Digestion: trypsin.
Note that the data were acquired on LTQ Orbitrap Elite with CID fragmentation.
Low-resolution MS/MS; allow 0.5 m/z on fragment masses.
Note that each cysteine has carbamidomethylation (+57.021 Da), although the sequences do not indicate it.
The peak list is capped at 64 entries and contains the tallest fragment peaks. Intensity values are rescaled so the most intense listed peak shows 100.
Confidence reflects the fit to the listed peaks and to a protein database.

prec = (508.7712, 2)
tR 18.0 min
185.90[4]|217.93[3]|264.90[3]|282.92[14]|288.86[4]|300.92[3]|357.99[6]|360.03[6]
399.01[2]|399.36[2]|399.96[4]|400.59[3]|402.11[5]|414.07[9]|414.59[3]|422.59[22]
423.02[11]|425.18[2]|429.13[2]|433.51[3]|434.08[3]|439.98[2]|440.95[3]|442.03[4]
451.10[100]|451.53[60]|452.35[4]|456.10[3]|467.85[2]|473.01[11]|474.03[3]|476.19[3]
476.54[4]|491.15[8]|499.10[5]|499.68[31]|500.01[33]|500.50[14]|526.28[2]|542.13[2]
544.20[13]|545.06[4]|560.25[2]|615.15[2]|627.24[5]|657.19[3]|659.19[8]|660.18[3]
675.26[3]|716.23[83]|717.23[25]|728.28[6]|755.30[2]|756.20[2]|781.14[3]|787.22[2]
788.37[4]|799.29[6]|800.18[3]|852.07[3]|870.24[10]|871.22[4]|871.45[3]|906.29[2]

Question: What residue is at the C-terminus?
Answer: Lysine (K).

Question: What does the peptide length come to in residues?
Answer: It has 11 residues.

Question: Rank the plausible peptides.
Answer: DGKGDALAAAK (confidence 98%)

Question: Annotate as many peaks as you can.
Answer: 451.10 -> y10^2 | 716.23 -> y8 | 500.01 -> parent-H2O^2 | 717.23 -> y8 M+1 | 422.59 -> y9^2 | 282.92 -> b3-H2O | 544.20 -> y6 | 473.01 -> b5 | 870.24 -> b10 | 414.07 -> y9-H2O^2 or y9-NH3^2 | 659.19 -> y7 | 728.28 -> b8 | 357.99 -> b4 | 799.29 -> b9 | 360.03 -> y4 | 545.06 -> y6 M+1 | 871.22 -> b10 M+1 | 217.93 -> y2 | 660.18 -> y7 M+1 | 657.19 -> b7 | 300.92 -> b3 | 474.03 -> b5 M+1 | 800.18 -> b9 M+1 | 781.14 -> b9-H2O